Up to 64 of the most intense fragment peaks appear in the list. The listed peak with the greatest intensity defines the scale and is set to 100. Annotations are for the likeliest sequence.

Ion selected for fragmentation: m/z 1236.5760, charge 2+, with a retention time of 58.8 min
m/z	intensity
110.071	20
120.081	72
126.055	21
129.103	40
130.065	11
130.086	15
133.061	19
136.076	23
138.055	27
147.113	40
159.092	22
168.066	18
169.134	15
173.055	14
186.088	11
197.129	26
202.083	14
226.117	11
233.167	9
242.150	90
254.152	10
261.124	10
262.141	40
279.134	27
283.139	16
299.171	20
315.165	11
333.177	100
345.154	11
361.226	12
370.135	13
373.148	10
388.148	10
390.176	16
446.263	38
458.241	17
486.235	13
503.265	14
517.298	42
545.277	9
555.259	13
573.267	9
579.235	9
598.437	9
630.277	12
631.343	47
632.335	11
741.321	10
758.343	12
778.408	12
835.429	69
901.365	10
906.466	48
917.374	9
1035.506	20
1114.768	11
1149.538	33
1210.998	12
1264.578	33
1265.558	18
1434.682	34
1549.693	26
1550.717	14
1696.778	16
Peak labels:
y1 +K: 147.113
y2 +D: 262.141
y3 +A: 333.177
y4 +I: 446.263
y5 +A: 517.298
y6 +N: 631.343
y7 +F: 778.408
y8 +G: 835.429
y9 +A: 906.466
y10 +E: 1035.506
y11 +N: 1149.538
y12 +D: 1264.578
y14 +GL: 1434.682
y15 +D: 1549.693
y16 +F: 1696.778
b3 +GAL: 242.150
b5 +FN: 503.265
y1-H2O: 129.103
y1-NH3: 130.086
y3-H2O: 315.165
b5-NH3: 486.235
b6-NH3: 573.267
b7-NH3: 630.277
b8-H2O: 758.343
internal-DG: 173.055
internal-NA: 186.088
internal-NS: 202.083
internal-NAI: 299.171
internal-NSGE: 388.148
internal-AGFN: 390.176
immonium F: 120.081
Peptide: GALFNSGEFDGLDNEAGFNAIADK 99%
Modifications: none | Precursor mass error: +5.4 ppm | Share of listed intensity explained: 67% | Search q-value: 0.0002 | Measured neutral mass: 2471.137 Da

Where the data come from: For digestion, trypsin was used. Spectra from Q Exactive, fragmentation method HCD.